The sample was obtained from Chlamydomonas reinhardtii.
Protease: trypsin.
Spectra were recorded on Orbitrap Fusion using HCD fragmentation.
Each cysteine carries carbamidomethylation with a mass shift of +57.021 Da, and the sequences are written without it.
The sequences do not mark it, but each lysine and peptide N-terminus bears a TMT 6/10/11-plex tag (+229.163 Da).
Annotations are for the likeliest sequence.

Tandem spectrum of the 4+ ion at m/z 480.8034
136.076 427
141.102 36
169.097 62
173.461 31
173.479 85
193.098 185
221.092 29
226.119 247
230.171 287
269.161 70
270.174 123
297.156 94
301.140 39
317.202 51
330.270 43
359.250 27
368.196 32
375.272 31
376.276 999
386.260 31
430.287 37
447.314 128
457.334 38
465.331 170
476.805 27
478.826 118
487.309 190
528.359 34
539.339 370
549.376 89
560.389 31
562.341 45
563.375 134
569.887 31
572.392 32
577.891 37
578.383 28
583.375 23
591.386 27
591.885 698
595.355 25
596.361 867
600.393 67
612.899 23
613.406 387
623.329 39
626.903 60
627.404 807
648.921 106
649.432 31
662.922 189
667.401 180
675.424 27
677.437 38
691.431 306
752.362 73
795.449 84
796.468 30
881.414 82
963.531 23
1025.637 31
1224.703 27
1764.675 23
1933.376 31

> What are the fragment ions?
m/z 376.276: y1+ +K
m/z 539.339: y2+ +Y
m/z 270.174: y2++
m/z 596.361: y3+ +G
m/z 667.401: y4+ +A
m/z 317.202: b1+ +S
m/z 430.287: b2+ +I
m/z 487.309: b3+ +G
m/z 600.393: b4+ +I
m/z 563.375: b7++ +KPA
m/z 591.885: b8++ +G
m/z 627.404: b9++ +A
m/z 662.922: b10++ +A
m/z 691.431: b11++ +G
m/z 359.250: y1-NH3+
m/z 583.375: b8-NH3++
m/z 141.102: internal-PA-CO
m/z 169.097: internal-PA
m/z 193.098: internal-GY-CO
m/z 221.092: internal-GY
m/z 226.119: internal-PAG
m/z 297.156: internal-PAGA
m/z 368.196: internal-PAGAA
m/z 136.076: immonium Y
m/z 230.171: whole tag

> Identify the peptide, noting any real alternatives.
{"SIGIKPAGAAGYK": "99%"}

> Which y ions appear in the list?
y1, y2, y3 and y4.